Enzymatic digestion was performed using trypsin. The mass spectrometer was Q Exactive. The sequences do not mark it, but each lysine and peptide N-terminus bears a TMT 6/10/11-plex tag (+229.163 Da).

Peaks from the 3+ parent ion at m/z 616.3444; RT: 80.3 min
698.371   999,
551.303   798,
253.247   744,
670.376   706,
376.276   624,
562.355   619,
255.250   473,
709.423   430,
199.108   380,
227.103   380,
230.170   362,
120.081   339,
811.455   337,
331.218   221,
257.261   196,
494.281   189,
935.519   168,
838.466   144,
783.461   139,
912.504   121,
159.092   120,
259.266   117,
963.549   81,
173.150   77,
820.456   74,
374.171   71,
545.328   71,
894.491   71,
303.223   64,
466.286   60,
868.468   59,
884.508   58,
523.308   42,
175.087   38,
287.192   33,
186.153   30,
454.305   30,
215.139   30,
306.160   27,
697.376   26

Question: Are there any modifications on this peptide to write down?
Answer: No reportable modification.

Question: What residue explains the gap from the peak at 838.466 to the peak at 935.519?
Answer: Difference 97.053, in line with proline (P) (residue mass 97.053).

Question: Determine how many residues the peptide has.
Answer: Length: 11 residues.

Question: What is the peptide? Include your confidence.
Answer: TYGFLTPEFWK (confident, 99%)

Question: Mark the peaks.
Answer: 120.081: imm. F; 159.092: imm. W; 199.108: internal TP; 215.139: internal LT; 227.103: internal PE; 230.170: cleaved tag; 303.223: a1+; 331.218: b1+; 374.171: internal PEF; 376.276: y1+; 466.286: a2+; 494.281: b2+; 523.308: a3+; 545.328: y2-NH3+; 551.303: b3+; 562.355: y2+; 670.376: a4+; 698.371: b4+; 709.423: y3+; 783.461: a5+; 811.455: b5+; 820.456: y4-H2O+; 838.466: y4+; 884.508: a6+; 894.491: b6-H2O+; 912.504: b6+; 935.519: y5+

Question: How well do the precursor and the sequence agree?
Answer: The computed m/z is 616.3430; the error is therefore +2.3 ppm.